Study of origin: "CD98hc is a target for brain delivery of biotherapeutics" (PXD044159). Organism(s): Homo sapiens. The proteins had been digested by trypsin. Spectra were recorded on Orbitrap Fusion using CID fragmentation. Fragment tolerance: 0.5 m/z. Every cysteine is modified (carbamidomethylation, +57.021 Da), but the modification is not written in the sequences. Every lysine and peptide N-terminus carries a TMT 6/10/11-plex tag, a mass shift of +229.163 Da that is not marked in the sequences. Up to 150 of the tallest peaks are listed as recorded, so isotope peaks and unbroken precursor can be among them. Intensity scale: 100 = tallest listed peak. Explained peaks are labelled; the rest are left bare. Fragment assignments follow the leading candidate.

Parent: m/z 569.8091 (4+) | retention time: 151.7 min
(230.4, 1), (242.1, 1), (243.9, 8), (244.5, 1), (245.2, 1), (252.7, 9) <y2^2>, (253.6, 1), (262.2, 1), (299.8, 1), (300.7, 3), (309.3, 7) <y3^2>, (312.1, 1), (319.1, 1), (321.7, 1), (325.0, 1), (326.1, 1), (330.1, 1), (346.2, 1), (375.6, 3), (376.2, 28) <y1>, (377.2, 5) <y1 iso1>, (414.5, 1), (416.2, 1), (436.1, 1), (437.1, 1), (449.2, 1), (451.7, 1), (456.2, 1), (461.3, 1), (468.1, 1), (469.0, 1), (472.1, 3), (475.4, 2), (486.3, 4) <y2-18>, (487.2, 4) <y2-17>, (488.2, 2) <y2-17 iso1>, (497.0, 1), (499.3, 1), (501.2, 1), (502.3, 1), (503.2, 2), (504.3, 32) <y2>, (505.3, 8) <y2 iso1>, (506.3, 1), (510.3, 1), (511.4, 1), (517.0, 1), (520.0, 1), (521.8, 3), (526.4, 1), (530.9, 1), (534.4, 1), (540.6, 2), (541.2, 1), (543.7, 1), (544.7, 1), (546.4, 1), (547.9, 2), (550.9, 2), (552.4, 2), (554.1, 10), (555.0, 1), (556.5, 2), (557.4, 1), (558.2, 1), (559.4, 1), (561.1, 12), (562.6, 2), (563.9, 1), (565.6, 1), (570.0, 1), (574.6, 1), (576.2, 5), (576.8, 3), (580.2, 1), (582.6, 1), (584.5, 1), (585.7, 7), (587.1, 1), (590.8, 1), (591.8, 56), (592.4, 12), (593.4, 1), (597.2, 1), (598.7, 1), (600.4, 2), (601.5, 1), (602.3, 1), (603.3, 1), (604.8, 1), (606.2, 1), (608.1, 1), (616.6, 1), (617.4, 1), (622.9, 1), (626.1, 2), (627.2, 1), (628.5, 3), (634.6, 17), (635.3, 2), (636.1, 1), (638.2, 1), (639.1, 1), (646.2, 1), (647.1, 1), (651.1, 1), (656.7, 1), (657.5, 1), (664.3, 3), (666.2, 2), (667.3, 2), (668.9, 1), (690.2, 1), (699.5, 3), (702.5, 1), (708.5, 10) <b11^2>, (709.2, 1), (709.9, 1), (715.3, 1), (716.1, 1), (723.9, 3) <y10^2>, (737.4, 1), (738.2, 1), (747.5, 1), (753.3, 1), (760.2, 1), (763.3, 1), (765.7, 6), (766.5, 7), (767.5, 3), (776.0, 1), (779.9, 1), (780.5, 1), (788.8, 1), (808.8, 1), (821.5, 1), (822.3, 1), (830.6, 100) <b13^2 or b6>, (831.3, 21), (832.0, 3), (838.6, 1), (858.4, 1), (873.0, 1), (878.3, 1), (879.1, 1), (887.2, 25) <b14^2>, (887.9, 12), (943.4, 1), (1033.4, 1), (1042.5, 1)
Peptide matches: {"ASIVDDIHSTFDELQK": "99%"}
Chemical formula: C95[13C]8H164N22[15N]2O33
Calculated monoisotopic mass: 2275.2102 Da
Bond coverage: 5 of 15
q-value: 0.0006
Source protein: Tripartite motif-containing protein 2 (TRIM2, Q9C040)
Protein positions: 198-213
Stretches of unproven order: A1-D6, I7-F11, D12-E13